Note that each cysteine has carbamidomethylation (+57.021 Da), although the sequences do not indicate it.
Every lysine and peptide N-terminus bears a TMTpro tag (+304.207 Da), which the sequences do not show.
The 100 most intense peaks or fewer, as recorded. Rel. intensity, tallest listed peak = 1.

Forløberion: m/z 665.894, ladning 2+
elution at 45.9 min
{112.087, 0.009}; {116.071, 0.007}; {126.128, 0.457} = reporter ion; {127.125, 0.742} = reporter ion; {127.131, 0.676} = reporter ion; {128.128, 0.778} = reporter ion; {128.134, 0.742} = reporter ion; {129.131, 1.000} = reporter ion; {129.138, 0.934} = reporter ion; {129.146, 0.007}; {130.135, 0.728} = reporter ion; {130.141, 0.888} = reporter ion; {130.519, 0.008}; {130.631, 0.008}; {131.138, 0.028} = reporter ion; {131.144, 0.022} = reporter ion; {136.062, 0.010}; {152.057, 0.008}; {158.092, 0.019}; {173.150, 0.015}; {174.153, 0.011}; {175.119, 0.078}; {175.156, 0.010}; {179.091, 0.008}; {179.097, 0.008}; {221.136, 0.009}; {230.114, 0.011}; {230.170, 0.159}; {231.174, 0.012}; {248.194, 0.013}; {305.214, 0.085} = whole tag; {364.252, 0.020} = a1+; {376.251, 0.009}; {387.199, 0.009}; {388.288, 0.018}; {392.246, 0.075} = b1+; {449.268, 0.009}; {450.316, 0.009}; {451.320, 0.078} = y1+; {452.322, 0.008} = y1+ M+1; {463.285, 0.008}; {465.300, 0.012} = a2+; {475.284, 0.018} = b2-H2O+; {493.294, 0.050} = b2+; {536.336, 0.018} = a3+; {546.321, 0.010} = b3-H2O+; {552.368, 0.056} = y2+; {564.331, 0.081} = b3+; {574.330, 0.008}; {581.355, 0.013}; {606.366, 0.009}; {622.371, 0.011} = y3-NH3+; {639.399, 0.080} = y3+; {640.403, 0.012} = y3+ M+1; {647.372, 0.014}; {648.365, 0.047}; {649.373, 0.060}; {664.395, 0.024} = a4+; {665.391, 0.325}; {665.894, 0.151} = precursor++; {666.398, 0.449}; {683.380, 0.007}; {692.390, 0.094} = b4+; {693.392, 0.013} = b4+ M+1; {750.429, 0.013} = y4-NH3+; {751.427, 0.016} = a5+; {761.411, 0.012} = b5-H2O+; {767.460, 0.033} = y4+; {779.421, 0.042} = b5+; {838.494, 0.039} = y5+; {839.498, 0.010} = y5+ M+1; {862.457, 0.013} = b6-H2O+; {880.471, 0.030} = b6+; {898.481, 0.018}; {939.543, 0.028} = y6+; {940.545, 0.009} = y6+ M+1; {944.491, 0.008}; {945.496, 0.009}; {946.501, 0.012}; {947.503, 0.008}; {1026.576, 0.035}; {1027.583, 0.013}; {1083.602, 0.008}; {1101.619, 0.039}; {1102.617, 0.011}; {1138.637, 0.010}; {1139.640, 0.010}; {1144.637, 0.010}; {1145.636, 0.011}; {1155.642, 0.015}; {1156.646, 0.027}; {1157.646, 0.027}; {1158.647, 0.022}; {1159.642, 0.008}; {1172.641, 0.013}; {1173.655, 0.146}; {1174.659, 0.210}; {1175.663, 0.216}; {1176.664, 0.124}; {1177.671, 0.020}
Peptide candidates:
1. STAQSTK (very strong, 99%)
Mods: only the fixed ones | Share of listed intensity explained: 77% | Backbone bonds with an ion: 6 of 6 | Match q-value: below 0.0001 | Taxon: Homo sapiens

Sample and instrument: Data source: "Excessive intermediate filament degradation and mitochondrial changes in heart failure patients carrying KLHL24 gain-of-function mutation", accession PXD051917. The sample comes from Homo sapiens. For digestion, trypsin was used. Data were collected with HCD fragmentation on Orbitrap Exploris 480.